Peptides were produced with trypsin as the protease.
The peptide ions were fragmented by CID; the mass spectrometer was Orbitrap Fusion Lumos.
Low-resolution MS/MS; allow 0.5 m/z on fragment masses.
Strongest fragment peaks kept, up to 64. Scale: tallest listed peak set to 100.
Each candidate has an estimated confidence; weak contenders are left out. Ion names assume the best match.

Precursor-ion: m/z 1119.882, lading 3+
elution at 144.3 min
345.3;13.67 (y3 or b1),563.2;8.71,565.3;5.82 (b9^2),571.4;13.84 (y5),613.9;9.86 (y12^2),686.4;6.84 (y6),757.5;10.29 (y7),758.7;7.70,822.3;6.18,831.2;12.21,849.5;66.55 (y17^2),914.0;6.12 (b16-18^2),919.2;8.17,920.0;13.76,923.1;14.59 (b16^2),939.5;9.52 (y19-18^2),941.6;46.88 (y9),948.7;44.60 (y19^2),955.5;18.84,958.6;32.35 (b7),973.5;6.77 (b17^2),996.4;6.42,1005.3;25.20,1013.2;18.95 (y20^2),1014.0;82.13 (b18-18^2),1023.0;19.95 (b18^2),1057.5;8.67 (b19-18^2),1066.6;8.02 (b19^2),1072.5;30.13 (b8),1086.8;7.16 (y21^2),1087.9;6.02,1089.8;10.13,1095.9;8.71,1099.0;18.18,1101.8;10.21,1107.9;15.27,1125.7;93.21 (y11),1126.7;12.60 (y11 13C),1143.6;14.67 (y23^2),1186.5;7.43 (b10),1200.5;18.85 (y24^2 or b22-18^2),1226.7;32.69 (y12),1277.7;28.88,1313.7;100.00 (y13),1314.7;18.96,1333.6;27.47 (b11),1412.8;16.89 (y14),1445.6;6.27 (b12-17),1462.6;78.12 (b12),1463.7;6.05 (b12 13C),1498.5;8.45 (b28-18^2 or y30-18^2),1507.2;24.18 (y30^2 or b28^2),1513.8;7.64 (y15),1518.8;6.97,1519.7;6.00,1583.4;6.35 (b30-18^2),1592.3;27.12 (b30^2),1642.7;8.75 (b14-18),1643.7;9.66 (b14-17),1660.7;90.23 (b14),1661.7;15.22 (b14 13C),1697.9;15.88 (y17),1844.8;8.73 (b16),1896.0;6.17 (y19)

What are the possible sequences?
(tmt)-DPSSNDINGGM(ox)EPTPSTVSTPSPSADLLGLR
Estimated confidence: almost certain
Competing matches: none found